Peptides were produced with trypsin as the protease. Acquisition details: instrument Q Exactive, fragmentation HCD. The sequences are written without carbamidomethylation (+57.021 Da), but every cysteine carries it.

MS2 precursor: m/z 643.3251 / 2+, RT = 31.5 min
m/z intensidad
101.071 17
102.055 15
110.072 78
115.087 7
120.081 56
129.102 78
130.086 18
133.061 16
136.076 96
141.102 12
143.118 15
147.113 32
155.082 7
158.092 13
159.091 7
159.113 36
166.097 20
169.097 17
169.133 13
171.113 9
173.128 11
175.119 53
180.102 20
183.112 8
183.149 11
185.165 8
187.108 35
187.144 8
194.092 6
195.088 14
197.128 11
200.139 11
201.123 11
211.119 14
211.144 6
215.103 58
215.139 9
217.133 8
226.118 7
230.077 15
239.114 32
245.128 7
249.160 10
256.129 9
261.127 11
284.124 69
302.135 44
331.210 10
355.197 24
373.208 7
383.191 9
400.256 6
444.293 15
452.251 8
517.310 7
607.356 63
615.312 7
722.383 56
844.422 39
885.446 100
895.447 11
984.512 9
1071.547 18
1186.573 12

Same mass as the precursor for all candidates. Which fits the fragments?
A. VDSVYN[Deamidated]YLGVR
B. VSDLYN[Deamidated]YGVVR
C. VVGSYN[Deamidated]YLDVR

Which one? A, VDSVYN[Deamidated]YLGVR. Matches (b and y ions) = 11 for A, 5 for B and 2 for C.

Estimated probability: 99%
What each peak is: y1 (175.12) | y3 (331.21) | y4 (444.29) | y5 (607.36) | y6 (722.38) | y7 (885.45) | y8 (984.51) | y9 (1071.55) | y10 (1186.57) | b2 (215.10) | b3 (302.14) | y1-NH3 (158.09) | b3-H2O (284.12) | b4-H2O (383.19) | a2 (187.11) | internal LG-CO (143.12) | internal LG (171.11) | Y immonium (136.08)